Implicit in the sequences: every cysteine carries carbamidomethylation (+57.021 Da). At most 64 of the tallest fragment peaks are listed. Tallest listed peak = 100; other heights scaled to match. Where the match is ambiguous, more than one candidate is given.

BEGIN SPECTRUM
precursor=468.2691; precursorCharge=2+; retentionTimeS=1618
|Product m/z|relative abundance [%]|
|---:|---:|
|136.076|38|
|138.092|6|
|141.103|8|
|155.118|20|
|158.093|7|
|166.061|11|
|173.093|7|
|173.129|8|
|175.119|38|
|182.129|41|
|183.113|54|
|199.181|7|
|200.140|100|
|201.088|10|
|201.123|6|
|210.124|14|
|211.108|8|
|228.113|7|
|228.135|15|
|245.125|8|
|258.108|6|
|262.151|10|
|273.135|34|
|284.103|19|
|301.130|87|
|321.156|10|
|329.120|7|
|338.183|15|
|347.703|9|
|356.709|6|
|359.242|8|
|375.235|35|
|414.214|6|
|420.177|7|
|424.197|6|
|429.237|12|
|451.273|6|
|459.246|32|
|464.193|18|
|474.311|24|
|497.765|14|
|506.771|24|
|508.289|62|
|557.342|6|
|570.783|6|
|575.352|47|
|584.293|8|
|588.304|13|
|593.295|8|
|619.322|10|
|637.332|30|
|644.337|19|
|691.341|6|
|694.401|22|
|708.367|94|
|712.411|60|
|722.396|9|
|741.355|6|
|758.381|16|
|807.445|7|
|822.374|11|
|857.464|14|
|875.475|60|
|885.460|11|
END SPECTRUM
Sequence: KATPYSLR [90%]
Mods: none
Molecular formula: C42H70N12O12
Calculated monoisotopic mass: 934.5236 Da
Mass error: +0.0 ppm
Matched intensity: 24%
Protein: Tyrosine recombinase XerD (xerD_3, A0A1J5NDT5)
Protein positions: 2-9
Neutral mass: 934.524 Da
Peak labels: imm Y (136.076); y1-NH3+ (158.093); y1+ (175.119); b2-H2O+ (182.129); b2-NH3+ (183.113); b2+ (200.140); y3+ (375.235); y7+ (807.445)

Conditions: Species of origin: Moorella thermoacetica ATCC 39073. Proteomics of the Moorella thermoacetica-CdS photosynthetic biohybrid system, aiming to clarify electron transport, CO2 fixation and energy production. Sample conditions: strain: ATCC 39073. The proteins had been digested by trypsin. Run on Orbitrap Fusion Lumos, fragmented with HCD.